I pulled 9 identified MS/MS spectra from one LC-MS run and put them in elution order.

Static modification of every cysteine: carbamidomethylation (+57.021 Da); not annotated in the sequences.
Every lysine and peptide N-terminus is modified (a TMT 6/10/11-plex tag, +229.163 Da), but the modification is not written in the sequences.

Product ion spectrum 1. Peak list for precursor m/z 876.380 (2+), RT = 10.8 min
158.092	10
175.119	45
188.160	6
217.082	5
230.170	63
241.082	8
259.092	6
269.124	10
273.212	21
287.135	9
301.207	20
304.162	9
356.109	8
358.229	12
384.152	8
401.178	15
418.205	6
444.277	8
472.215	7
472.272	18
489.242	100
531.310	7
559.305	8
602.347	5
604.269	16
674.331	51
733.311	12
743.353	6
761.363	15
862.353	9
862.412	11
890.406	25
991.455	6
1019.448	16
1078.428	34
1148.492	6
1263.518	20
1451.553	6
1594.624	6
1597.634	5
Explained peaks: y1 at 175.119 | y2 at 304.162 | y3 at 418.205 | y4 at 489.242 | y5 at 604.269 | y6 at 733.311 | y7 at 862.353 | y9 at 1078.428 | y13 at 1451.553 | b1 at 301.207 | b2 at 358.229 | b3 at 472.272 | b4 at 559.305 | b5 at 674.331 | b6 at 761.363 | b7 at 890.406 | b8 at 1019.448 | b9 at 1148.492 | b10 at 1263.518 | y1-NH3 at 158.092 | y2-NH3 at 287.135 | y3-NH3 at 401.178 | y4-NH3 at 472.215 | b6-H2O at 743.353 | a1 at 273.212 | a3 at 444.277 | a4 at 531.310 | a7 at 862.412 | a8 at 991.455 | internal SE at 217.082 | internal EE-H2O at 241.082 | internal EE at 259.092 | tag ion at 230.170
Possible sequences: {"AGNSDSEEEDANER": "very high, 99%"}

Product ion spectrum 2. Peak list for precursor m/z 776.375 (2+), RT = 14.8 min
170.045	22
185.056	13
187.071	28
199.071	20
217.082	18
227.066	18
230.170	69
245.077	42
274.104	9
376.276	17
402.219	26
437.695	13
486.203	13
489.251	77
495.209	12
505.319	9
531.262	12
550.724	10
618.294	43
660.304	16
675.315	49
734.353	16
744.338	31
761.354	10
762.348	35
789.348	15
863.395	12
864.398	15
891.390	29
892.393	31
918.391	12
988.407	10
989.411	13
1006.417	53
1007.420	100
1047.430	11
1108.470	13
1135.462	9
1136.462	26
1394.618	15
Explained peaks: y1 at 376.276 | y2 at 505.319 | b2 at 402.219 | b3 at 531.262 | b4 at 660.304 | b5 at 789.348 | b6 at 918.391 | b7 at 1047.430 | a5 at 761.354 | tag ion at 230.170
Possible sequences: {"GDEEEEEEK": "high, 90%"}

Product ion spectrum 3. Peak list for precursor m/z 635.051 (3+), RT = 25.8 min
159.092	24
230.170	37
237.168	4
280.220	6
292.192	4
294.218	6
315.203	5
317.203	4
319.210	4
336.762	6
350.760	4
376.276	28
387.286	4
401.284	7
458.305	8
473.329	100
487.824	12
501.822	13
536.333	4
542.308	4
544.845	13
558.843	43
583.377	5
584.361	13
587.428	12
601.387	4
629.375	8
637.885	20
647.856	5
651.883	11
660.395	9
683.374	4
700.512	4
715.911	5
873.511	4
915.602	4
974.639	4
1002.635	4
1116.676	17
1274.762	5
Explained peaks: y1 at 376.276 | y2 at 473.329 | y2(2+) at 237.168 | y3 at 601.387 | b1 at 587.428 | b1(2+) at 294.218 | b2 at 700.512 | b2(2+) at 350.760 | b3(2+) at 401.284 | b5 at 915.602 | b5(2+) at 458.305 | b6 at 1002.635 | b6(2+) at 501.822 | b7 at 1116.676 | b7(2+) at 558.843 | b8(2+) at 651.883 | b9(2+) at 715.911 | y3-H2O at 583.377 | y3-NH3 at 584.361 | a6 at 974.639 | precursor-NH3(3+) at 629.375 | W immonium at 159.092 | tag ion at 230.170
Possible sequences: {"KLTGGSNWQPK": "very high, 99%"}

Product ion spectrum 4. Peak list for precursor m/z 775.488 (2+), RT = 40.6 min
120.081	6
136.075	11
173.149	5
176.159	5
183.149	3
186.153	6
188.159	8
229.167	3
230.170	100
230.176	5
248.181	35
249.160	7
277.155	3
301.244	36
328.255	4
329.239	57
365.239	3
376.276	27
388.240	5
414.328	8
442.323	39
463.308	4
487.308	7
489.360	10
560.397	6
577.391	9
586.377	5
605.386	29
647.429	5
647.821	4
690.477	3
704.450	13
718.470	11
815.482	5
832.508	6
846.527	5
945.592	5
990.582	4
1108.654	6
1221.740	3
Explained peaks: y1 at 376.276 | y2 at 489.360 | y3 at 560.397 | y4 at 647.429 | y5 at 704.450 | y6 at 832.508 | y7 at 945.592 | y8 at 1108.654 | y9 at 1221.740 | b1 at 329.239 | b2 at 442.323 | b3 at 605.386 | b4 at 718.470 | b5 at 846.527 | b7 at 990.582 | y6-NH3 at 815.482 | a1 at 301.244 | a2 at 414.328 | a3 at 577.391 | a4 at 690.477 | internal IY-CO at 249.160 | internal IY at 277.155 | Y immonium at 136.075 | tag ion at 230.170
Possible sequences: {"VIYLQGSALK": "very high, 99%"}

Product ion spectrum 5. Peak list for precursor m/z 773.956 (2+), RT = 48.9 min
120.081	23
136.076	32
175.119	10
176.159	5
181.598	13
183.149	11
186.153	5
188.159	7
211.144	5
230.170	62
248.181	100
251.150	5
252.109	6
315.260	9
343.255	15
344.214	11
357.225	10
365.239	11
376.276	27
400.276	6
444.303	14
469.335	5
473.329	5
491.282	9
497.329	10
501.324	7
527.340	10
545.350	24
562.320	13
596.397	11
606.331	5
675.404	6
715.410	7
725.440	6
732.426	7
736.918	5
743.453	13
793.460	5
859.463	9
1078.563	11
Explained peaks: y1 at 376.276 | b1 at 344.214 | b2 at 491.282 | b3 at 562.320 | b4 at 675.404 | b5 at 732.426 | F immonium at 120.081 | Y immonium at 136.076 | tag ion at 230.170
Possible sequences: {"NFAIGYYLK": "very high, 99%"}

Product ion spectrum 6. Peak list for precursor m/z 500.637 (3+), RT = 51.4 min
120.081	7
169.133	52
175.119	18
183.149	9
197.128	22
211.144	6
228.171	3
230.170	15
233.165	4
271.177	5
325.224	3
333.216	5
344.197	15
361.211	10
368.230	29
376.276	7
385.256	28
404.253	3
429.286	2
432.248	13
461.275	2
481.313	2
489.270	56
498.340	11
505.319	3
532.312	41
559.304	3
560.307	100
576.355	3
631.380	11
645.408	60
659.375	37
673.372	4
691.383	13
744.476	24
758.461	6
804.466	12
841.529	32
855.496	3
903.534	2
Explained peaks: y1 at 175.119 | y3 at 385.256 | y4 at 498.340 | y5 at 645.408 | y6 at 744.476 | y7 at 841.529 | b1 at 361.211 | b2 at 432.248 | b3 at 489.270 | b4 at 560.307 | b5 at 659.375 | b7 at 855.496 | y2-NH3 at 271.177 | y3-NH3 at 368.230 | y4-NH3 at 481.313 | a1 at 333.216 | a2 at 404.253 | a3 at 461.275 | a4 at 532.312 | a5 at 631.380 | internal VP-CO at 169.133 | internal IP-CO at 183.149 | internal VP at 197.128 | internal IP at 211.144 | internal PVF at 344.197 | F immonium at 120.081 | tag ion at 230.170
Possible sequences: {"MAGAVPVFIPLR": "very high, 99%"}

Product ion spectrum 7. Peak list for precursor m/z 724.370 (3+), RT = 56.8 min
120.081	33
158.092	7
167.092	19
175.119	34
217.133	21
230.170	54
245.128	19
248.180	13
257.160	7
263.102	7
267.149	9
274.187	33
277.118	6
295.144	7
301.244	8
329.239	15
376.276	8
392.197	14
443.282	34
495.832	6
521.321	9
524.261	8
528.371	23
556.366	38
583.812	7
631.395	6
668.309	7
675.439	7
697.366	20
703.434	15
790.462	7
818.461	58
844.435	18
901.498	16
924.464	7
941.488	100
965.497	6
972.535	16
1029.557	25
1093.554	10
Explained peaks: y1 at 175.119 | y2 at 274.187 | y5 at 697.366 | y6 at 844.435 | y7 at 941.488 | b1 at 329.239 | b2 at 443.282 | b3 at 556.366 | b4 at 703.434 | b5 at 818.461 | b6 at 965.497 | b8 at 1093.554 | y1-NH3 at 158.092 | y2-NH3 at 257.160 | y7-NH3 at 924.464 | b6-CH4SO at 901.498 | b7-CH4SO at 972.535 | b8-CH4SO at 1029.557 | a1 at 301.244 | a3 at 528.371 | a4 at 675.439 | a5 at 790.462 | internal PF-CO at 217.133 | internal PF at 245.128 | internal FD at 263.102 | internal FF-CO at 267.149 | internal FE at 277.118 | internal FF at 295.144 | internal PFF at 392.197 | internal PFFFE at 668.309 | F immonium at 120.081 | tag ion at 230.170
Possible sequences: {"VNIFDM(ox)AGHPFFFEVR": "very high, 99%"}

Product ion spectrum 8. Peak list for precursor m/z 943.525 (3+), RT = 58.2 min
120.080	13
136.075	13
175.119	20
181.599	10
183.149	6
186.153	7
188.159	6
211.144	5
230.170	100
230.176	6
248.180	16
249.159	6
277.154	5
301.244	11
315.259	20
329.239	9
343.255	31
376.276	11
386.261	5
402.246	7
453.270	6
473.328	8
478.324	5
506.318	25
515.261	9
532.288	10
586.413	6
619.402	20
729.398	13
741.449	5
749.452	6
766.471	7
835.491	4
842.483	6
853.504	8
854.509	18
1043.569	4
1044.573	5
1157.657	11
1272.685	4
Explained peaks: y1 at 175.119 | y3 at 402.246 | y7 at 854.509 | y11(2+) at 749.452 | b1 at 343.255 | b2 at 506.318 | b3 at 619.402 | b4 at 766.471 | b5 at 853.504 | b5-H2O at 835.491 | a1 at 315.259 | a2 at 478.324 | internal PL-CO at 183.149 | internal PL at 211.144 | internal YL-CO at 249.159 | internal YL at 277.154 | internal PLLE at 453.270 | F immonium at 120.080 | Y immonium at 136.075 | tag ion at 230.170
Possible sequences: {"LYLFSFSEDNTAKPLLEVQR": "high, 90%"}

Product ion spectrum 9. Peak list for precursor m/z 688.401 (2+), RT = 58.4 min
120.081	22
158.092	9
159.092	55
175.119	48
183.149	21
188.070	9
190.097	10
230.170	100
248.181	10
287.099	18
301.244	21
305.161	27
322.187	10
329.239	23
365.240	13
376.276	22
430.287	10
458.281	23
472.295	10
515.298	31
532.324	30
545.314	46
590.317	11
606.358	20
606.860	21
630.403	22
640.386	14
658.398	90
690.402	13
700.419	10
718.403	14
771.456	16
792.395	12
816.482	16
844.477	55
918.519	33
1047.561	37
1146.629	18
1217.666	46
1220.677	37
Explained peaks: y1 at 175.119 | y2 at 322.187 | y4 at 532.324 | y5 at 718.403 | y7 at 918.519 | y8 at 1047.561 | b1 at 329.239 | b2 at 458.281 | b3 at 545.314 | b4 at 658.398 | b5 at 844.477 | y1-NH3 at 158.092 | y2-NH3 at 305.161 | y4-NH3 at 515.298 | b4-H2O at 640.386 | a1 at 301.244 | a2 at 430.287 | a4 at 630.403 | a5 at 816.482 | F immonium at 120.081 | W immonium at 159.092 | tag ion at 230.170
Possible sequences: {"VESLWPIFR": "very high, 99%"}

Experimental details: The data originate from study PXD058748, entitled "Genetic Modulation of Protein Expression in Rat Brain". The sample analysed here came from Rattus norvegicus. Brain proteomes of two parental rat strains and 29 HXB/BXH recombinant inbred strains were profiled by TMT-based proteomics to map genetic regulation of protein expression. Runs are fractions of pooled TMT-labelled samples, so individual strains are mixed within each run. Sample details: material: whole brain. The protease used was trypsin. Fragment spectra were generated by HCD and measured on Orbitrap Fusion.